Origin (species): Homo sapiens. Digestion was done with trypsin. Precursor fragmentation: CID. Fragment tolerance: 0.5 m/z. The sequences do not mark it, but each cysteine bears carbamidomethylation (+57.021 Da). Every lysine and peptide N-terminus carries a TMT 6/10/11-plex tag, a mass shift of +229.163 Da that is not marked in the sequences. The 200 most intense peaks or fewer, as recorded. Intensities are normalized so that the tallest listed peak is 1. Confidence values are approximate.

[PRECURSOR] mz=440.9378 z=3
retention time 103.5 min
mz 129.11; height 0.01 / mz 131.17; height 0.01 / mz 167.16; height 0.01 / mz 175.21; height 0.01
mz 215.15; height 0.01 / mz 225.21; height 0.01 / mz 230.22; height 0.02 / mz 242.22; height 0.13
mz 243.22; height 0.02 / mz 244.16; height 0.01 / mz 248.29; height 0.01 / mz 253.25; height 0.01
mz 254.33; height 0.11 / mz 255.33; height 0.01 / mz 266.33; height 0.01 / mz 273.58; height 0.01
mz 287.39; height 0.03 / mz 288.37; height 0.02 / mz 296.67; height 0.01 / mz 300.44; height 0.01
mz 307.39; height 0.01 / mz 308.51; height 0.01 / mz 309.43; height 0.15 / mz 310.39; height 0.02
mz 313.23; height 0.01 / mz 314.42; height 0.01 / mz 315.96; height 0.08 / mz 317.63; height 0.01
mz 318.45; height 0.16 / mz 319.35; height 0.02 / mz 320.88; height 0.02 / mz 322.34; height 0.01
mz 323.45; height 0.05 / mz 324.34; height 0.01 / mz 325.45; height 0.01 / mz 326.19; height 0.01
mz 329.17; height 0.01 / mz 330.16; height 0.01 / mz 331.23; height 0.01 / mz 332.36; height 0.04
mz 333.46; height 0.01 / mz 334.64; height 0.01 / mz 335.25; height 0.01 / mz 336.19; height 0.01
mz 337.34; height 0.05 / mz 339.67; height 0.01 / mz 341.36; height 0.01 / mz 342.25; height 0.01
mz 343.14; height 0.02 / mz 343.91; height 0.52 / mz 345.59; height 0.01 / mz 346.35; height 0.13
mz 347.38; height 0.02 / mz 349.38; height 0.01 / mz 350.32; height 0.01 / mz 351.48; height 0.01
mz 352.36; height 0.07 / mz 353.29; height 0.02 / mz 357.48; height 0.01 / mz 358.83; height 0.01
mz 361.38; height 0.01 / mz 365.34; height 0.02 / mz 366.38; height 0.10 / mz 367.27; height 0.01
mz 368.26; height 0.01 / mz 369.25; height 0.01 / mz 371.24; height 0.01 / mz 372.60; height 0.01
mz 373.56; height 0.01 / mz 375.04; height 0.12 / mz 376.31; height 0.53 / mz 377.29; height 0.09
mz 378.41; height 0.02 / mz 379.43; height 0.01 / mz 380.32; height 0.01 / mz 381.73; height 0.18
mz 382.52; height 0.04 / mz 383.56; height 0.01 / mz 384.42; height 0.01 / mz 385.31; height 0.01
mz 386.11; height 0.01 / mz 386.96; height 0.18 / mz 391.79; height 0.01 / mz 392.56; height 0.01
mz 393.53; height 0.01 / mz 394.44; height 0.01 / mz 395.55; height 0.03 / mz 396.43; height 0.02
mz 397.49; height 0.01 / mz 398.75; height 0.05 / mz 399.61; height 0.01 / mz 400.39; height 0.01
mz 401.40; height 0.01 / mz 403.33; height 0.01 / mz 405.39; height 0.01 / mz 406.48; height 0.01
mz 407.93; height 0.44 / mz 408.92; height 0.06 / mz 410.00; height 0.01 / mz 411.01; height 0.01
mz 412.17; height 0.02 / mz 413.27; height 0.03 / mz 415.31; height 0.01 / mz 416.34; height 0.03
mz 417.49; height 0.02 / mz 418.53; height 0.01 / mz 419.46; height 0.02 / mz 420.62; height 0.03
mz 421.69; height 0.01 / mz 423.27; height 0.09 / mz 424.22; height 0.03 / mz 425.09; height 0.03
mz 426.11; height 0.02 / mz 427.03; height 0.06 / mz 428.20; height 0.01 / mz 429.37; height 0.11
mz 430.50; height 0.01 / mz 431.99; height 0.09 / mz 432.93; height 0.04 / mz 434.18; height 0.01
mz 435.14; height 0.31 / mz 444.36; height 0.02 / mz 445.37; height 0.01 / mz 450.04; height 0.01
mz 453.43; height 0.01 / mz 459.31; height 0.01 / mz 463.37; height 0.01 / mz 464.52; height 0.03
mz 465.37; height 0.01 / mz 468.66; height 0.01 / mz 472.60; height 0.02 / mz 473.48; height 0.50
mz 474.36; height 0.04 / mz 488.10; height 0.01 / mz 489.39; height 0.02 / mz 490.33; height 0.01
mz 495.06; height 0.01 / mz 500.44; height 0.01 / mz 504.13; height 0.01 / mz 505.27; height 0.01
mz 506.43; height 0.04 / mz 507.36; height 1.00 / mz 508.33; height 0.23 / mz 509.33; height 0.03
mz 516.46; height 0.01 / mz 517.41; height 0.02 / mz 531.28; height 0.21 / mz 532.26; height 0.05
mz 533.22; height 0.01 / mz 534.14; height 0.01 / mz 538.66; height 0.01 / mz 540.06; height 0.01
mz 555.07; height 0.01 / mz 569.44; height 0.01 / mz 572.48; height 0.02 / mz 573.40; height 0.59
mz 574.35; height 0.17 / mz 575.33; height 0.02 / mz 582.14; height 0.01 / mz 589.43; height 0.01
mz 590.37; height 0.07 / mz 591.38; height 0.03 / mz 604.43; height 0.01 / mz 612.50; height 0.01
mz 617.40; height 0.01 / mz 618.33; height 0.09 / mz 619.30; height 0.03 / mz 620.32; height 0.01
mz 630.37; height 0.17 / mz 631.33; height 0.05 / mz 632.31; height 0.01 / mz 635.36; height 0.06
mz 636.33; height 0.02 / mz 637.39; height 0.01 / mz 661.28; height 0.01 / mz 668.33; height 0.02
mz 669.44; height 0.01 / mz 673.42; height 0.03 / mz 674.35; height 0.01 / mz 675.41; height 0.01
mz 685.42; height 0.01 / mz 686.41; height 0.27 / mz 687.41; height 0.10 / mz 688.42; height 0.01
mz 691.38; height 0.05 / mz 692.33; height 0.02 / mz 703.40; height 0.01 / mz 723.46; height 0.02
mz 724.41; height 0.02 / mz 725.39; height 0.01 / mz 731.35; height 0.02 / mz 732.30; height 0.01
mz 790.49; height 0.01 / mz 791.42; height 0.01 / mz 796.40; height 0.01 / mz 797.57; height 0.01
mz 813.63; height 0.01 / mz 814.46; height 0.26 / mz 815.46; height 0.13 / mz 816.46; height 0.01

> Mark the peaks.
- y1 +K, 376.31
- y2 +M, 507.36
- y2 2+, 254.33
- y3 +Q, 635.36
- y3 2+, 318.45
- y4 2+ +L, 375.04
- b2 +TI, 444.36
- b3 +E, 573.40
- b4 +L, 686.41
- b4 2+, 343.91
- b5 +Q, 814.46
- b5 2+, 407.93
- b6 2+ +M, 473.48
- y3-NH3, 618.33
- a2, 416.34
- prec-H2O 3+, 435.14
- y1 isotope, 377.29
- b2 isotope, 445.37
- y2 isotope, 508.33
- b3 isotope, 574.35
- y3-NH3 isotope, 619.30
- y3 isotope, 636.33
- b4 isotope, 687.41
- b5 isotope, 815.46

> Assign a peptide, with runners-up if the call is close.
TIELQMK
Confidence: probable
Next best: TLEIQMK - outside chance
Mass alone cannot separate the I and L versions.